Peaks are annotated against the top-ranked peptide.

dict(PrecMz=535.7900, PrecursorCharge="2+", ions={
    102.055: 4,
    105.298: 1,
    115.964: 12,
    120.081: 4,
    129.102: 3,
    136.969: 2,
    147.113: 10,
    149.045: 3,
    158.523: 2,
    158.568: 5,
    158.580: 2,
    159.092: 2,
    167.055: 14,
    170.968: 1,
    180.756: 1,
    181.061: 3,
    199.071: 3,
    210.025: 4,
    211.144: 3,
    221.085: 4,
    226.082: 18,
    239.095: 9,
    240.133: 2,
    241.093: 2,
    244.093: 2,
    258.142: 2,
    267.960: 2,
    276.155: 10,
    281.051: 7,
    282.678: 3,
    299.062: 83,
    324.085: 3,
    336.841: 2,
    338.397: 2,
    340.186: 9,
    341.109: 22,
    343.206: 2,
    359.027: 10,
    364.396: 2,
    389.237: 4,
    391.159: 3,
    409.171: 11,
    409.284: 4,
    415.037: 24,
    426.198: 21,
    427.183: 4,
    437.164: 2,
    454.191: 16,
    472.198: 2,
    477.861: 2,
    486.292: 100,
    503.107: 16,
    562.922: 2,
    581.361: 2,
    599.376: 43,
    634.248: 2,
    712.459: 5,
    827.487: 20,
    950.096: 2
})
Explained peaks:
a1: 102.055
y1-H2O: 129.102
y1: 147.113
int. LP: 211.144
b2-H2O: 226.082
b2: 244.093
y2-H2O: 258.142
y2: 276.155
int. PLE: 340.186
b3-H2O: 341.109
y3: 389.237
b4-H2O: 454.191
y4: 486.292
y5-H2O: 581.361
y5: 599.376
y6: 712.459
y7: 827.487
Proposed peptide: ENDLLPLEK - 99%
Modified residues: none
Theoretical neutral mass: 1069.5655 Da
Protein: Splicing factor, suppressor of white-apricot homolog (SFSWAP, Q12872)
Protein positions: 587-595
Organism: Homo sapiens

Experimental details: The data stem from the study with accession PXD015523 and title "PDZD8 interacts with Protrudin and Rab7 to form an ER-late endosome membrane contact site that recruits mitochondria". Source organism: Homo sapiens. Sample details: strain: HCT116; material: cells; treatment: DSP crosslinking; extract: immunoprecipitation, on-bead tryptic digest. Proteolysis was carried out with trypsin. Instrument | Q Exactive Plus. Fragment peaks have been charge-reduced to 1+ wherever their charge could be determined.